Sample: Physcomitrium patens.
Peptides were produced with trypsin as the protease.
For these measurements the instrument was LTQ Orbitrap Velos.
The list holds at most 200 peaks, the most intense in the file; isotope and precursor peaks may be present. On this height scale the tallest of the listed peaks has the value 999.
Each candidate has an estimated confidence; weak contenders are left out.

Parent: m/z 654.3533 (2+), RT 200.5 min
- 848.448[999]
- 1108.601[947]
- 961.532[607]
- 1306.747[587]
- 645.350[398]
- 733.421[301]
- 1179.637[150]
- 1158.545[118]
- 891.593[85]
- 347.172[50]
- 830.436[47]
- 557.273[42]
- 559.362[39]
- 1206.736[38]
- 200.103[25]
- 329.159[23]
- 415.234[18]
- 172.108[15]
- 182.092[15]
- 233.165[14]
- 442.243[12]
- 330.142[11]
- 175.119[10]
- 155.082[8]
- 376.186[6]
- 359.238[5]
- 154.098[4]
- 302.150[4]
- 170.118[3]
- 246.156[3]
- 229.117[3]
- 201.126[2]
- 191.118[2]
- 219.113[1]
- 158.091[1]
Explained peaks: 848.45: y8; 1108.60: y10; 961.53: y9; 645.35: parent-H2O++; 733.42: y7; 1179.64: y11; 347.17: b3; 830.44: y8-H2O; 557.27: b5-H2O; 559.36: y5; 200.10: b2; 329.16: b3-H2O; 172.11: a2; 182.09: b2-H2O; 442.24: b4-H2O; 330.14: b3-NH3; 175.12: y1; 376.19: int(FID); 359.24: y3; 246.16: y2; 229.12: int(ID); 201.13: int(SI); 191.12: int(AF-CO); 219.11: int(AF); 158.09: y1-NH3
Matches:
1. QAFIDSSISLAR	99%
Mods: none
Formula: C57H94N16O19
Matched intensity: 81%
Protein match: GH18 domain-containing protein (LOC112293141, A0A2K1J6P0)
Organism: Physcomitrium patens
Order not shown by the fragments: I8-S9